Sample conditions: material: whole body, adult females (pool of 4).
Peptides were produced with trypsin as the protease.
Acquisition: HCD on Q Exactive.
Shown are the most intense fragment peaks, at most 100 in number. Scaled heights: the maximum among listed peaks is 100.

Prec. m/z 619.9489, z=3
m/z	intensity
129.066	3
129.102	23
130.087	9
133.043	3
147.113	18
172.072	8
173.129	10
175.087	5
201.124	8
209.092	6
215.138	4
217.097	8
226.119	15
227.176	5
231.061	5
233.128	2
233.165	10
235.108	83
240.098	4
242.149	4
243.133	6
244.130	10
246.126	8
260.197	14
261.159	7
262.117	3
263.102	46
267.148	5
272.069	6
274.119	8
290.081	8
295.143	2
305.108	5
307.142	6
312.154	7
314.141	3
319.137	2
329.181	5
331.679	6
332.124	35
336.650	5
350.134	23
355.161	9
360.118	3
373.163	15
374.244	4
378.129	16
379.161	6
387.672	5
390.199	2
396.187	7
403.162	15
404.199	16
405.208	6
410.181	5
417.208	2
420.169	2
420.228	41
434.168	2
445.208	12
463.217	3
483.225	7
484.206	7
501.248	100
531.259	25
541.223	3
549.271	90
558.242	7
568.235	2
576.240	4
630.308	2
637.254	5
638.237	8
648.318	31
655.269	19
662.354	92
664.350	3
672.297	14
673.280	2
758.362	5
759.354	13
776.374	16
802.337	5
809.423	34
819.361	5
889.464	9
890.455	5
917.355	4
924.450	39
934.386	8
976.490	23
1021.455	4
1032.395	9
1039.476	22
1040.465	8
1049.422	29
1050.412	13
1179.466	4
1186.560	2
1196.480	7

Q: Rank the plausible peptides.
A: DKEQGNFDDFLEC(+57.02)LK
Posterior probability: 99%
Also possible: n/a

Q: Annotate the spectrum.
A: 129.102: y1-H2O; 130.087: y1-NH3; 133.043: Imm-C(cam); 147.113: y1; 172.072: GN internal; 215.138: LE-CO internal; 226.119: b2-H2O; 231.061: DD internal; 233.165: FL-CO internal; 243.133: LE internal; 244.130: b2; 260.197: y2; 261.159: FL internal; 262.117: NF internal; 272.069: EC(+57.02)-H2O internal; 290.081: EC(+57.02) internal; 331.679: y5²⁺; 336.650: b6²⁺; 355.161: b3-H2O; 378.129: FDD internal; 390.199: FLE internal; 403.162: LEC(+57.02) internal; 405.208: y6²⁺; 410.181: b7²⁺; 420.228: y3; 434.168: GNFD internal; 483.225: b4-H2O; 484.206: b4-NH3; 531.259: y4-H2O; 541.223: b5-NH3; 549.271: y4; 558.242: b5; 655.269: b6-NH3; 662.354: y5; 672.297: b6; 802.337: b7-NH3; 809.423: y6; 819.361: b7; 917.355: b8-NH3; 924.450: y7; 934.386: b8; 1021.455: y8-H2O; 1032.395: b9-NH3; 1039.476: y8; 1049.422: b9; 1179.466: b10-NH3; 1186.560: y9; 1196.480: b10
Another precursor seems to contribute: DFSLQFPPC(+57.02)K [z=2] - 263.102: b2; 307.142: y2; 350.134: b3; 404.199: y3; 463.217: b4; 501.248: y4; 648.318: y5; 776.374: y6; 889.464: y7; 976.490: y8